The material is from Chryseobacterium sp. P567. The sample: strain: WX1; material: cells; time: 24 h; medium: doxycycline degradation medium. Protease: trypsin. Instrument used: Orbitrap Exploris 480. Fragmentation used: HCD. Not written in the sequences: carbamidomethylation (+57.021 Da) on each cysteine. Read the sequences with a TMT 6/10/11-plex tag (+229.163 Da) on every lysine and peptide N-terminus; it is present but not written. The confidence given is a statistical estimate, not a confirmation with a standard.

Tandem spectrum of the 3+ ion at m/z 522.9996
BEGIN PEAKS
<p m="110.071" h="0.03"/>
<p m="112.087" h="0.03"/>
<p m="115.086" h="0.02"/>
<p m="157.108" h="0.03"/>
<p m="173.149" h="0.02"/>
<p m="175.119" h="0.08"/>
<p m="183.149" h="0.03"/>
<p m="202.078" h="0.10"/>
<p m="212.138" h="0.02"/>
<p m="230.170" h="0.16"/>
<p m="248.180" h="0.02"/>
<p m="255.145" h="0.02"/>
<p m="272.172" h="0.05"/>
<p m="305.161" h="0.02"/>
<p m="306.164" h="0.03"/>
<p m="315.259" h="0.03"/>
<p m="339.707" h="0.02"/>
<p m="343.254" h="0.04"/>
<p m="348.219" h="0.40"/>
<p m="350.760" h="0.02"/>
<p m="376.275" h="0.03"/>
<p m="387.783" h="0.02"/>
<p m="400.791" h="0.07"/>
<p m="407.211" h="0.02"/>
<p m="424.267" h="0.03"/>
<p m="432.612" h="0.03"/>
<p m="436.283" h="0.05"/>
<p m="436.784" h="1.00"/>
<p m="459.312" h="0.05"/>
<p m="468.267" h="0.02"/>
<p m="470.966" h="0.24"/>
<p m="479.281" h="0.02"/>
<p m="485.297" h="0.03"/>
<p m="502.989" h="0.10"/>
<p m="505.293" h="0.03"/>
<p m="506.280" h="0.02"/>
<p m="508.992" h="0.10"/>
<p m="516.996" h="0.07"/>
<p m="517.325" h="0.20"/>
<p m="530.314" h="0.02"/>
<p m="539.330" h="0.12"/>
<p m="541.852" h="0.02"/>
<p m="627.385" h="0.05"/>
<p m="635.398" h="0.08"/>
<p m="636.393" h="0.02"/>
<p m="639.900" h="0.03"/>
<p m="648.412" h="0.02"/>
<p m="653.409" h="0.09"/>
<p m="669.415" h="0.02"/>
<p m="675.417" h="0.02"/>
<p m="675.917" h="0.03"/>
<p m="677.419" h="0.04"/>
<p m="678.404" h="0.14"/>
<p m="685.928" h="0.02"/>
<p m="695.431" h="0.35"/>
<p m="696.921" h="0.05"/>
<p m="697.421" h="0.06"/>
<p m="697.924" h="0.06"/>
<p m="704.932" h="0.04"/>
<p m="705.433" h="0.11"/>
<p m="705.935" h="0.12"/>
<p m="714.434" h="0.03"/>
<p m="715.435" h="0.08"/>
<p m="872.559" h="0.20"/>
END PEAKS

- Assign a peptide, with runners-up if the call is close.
  LKGDPIGRPR - 99%

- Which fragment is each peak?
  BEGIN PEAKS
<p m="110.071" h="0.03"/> [?]
<p m="112.087" h="0.03"/> [imm(R-NH3)]
<p m="115.086" h="0.02"/> [?]
<p m="157.108" h="0.03"/> [y1-H2O+]
<p m="173.149" h="0.02"/> [?]
<p m="175.119" h="0.08"/> [y1+]
<p m="183.149" h="0.03"/> [?]
<p m="202.078" h="0.10"/> [?]
<p m="212.138" h="0.02"/> [?]
<p m="230.170" h="0.16"/> [intact tag]
<p m="248.180" h="0.02"/> [?]
<p m="255.145" h="0.02"/> [y2-NH3+]
<p m="272.172" h="0.05"/> [y2+]
<p m="305.161" h="0.02"/> [?]
<p m="306.164" h="0.03"/> [?]
<p m="315.259" h="0.03"/> [a1+]
<p m="339.707" h="0.02"/> [y6-NH3++]
<p m="343.254" h="0.04"/> [b1+]
<p m="348.219" h="0.40"/> [y6++]
<p m="350.760" h="0.02"/> [b2++]
<p m="376.275" h="0.03"/> [?]
<p m="387.783" h="0.02"/> [?]
<p m="400.791" h="0.07"/> [?]
<p m="407.211" h="0.02"/> [?]
<p m="424.267" h="0.03"/> [internal PIGR]
<p m="432.612" h="0.03"/> [?]
<p m="436.283" h="0.05"/> [?]
<p m="436.784" h="1.00"/> [b4++]
<p m="459.312" h="0.05"/> [?]
<p m="468.267" h="0.02"/> [y4-NH3+]
<p m="470.966" h="0.24"/> [?]
<p m="479.281" h="0.02"/> [?]
<p m="485.297" h="0.03"/> [y4+]
<p m="502.989" h="0.10"/> [?]
<p m="505.293" h="0.03"/> [?]
<p m="506.280" h="0.02"/> [?]
<p m="508.992" h="0.10"/> [?]
<p m="516.996" h="0.07"/> [parent-H2O+++]
<p m="517.325" h="0.20"/> [parent-NH3+++]
<p m="530.314" h="0.02"/> [internal KGD]
<p m="539.330" h="0.12"/> [?]
<p m="541.852" h="0.02"/> [b6++]
<p m="627.385" h="0.05"/> [?]
<p m="635.398" h="0.08"/> [?]
<p m="636.393" h="0.02"/> [?]
<p m="639.900" h="0.03"/> [b8-NH3++]
<p m="648.412" h="0.02"/> [b8++]
<p m="653.409" h="0.09"/> [?]
<p m="669.415" h="0.02"/> [?]
<p m="675.417" h="0.02"/> [?]
<p m="675.917" h="0.03"/> [?]
<p m="677.419" h="0.04"/> [?]
<p m="678.404" h="0.14"/> [y6-NH3+]
<p m="685.928" h="0.02"/> [?]
<p m="695.431" h="0.35"/> [y6+]
<p m="696.921" h="0.05"/> [?]
<p m="697.421" h="0.06"/> [?]
<p m="697.924" h="0.06"/> [?]
<p m="704.932" h="0.04"/> [?]
<p m="705.433" h="0.11"/> [?]
<p m="705.935" h="0.12"/> [?]
<p m="714.434" h="0.03"/> [?]
<p m="715.435" h="0.08"/> [?]
<p m="872.559" h="0.20"/> [b4+]
END PEAKS

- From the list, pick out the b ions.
  b1, b2, b4, b6 and b8.